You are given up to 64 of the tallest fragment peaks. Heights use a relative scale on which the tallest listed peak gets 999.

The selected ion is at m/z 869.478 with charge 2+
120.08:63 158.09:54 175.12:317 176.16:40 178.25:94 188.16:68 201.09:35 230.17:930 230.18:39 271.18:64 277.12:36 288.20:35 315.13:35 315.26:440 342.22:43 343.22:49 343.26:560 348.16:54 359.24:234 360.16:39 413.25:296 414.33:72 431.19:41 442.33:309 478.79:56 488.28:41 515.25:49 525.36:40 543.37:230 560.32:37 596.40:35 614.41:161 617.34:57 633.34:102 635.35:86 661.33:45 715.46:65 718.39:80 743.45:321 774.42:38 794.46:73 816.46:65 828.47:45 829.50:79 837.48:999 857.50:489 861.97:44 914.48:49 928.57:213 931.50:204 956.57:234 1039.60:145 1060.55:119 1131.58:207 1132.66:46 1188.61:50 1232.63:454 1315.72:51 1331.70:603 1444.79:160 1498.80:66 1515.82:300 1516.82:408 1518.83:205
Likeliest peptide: (tmt)-IVTAENVM(ox)FEALR
How sure: 99%
Alternatives: none
Elemental formula: C74[13C]4H129N18[15N]O23S | Bond coverage: 12 of 12 | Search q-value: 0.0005 | Protein match: Transcriptional regulator, GntR family (Dhaf_0088, B8FY52) | Protein positions: 208-220 | Cleavage: one end was not made by the enzyme | Order not fixed by the main ion series: none
Fragment annotation: 175.12 y1, 288.20 y2, 359.24 y3, 488.28 y4, 635.35 y5, 343.26 b1, 442.33 b2, 543.37 b3, 614.41 b4, 743.45 b5, 857.50 b6, 956.57 b7, 158.09 y1-NH3, 271.18 y2-NH3, 342.22 y3-NH3, 617.34 y5-H2O, 718.39 y6-CH4SO, 931.50 y8-CH4SO, 1060.55 y9-CH4SO, 1131.58 y10-CH4SO, 1232.63 y11-CH4SO, 1331.70 y12-CH4SO, 525.36 b3-H2O, 596.40 b4-H2O, 1039.60 b8-CH4SO, 1315.72 b10-CH4SO, 315.26 a1, 414.33 a2, 715.46 a5, 829.50 a6, 928.57 a7, 837.48 prec-CH4SO++, 201.09 internal-AE, 277.12 internal-FE, 315.13 internal-AEN, 348.16 internal-FEA, 120.08 Imm-F, 230.17 whole tag

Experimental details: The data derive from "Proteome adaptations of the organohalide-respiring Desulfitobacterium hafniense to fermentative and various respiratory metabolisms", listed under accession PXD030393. Derived from Desulfitobacterium hafniense DCB-2. Conditions of this sample: strain: DCB-2; material: cells; extract: OFF-Gel peptide fraction; fraction: 02. Digest: trypsin. Data were collected with HCD fragmentation on Orbitrap Fusion Lumos.